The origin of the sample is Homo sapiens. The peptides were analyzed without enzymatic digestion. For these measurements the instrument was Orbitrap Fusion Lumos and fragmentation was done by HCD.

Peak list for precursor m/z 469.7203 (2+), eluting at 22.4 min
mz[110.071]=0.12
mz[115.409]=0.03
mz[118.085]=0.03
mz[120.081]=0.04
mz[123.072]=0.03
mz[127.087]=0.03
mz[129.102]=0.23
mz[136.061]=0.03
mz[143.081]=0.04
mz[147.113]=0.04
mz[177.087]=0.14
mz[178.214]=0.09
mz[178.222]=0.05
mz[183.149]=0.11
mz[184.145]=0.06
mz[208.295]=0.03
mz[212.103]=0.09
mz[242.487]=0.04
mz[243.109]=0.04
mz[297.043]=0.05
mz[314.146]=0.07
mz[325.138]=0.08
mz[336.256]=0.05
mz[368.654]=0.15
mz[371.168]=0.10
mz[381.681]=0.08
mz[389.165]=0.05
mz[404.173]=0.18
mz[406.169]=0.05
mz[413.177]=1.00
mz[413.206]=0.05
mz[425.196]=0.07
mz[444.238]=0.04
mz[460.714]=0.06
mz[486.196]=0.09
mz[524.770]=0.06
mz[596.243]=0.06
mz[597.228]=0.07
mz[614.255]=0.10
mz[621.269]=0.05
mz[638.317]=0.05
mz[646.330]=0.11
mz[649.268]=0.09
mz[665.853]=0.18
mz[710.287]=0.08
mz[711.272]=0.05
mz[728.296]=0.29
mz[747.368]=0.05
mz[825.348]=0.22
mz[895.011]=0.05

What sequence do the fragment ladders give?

Converting the precursor at m/z 469.7203 (2+) to neutral mass gives 937.426 Da.

y series from the C-terminal end, starting value H2O + H+ (19.018):
y2 177.087: +158.069 = a gap that may be A + S, or G + T (this step gives no order)
y3 314.146: +137.059 = H
y4 371.168: +57.022 = G
y5 486.196: +115.028 = D
y6 614.255: +128.059 = Q
y7 728.296: +114.041 = N
y8 825.348: +97.052 = P
What is left from the last y ion to MH+: 113.09 = L/I

These steps get as far as LPNQDGH[158.069], leaving the gaps open. Read L as L or I.

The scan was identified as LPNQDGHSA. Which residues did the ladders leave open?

158.069 Da is SA, whose residues add up to 158.069.
The peptide's calculated mass is 937.425 Da.

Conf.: 99%
Labelled peaks: 110.071: immonium H, 177.087: y2, 183.149: a2, 212.103: internal-PN, 243.109: internal-NQ, 314.146: y3, 371.168: y4, 381.681: b7 2+, 404.173: y8-H2O 2+, 413.177: y8 2+, 425.196: b8 2+, 460.714: prec-H2O 2+, 486.196: y5, 596.243: y6-H2O, 597.228: y6-NH3, 614.255: y6, 649.268: internal-PNQDGH, 710.287: y7-H2O, 711.272: y7-NH3, 728.296: y7, 825.348: y8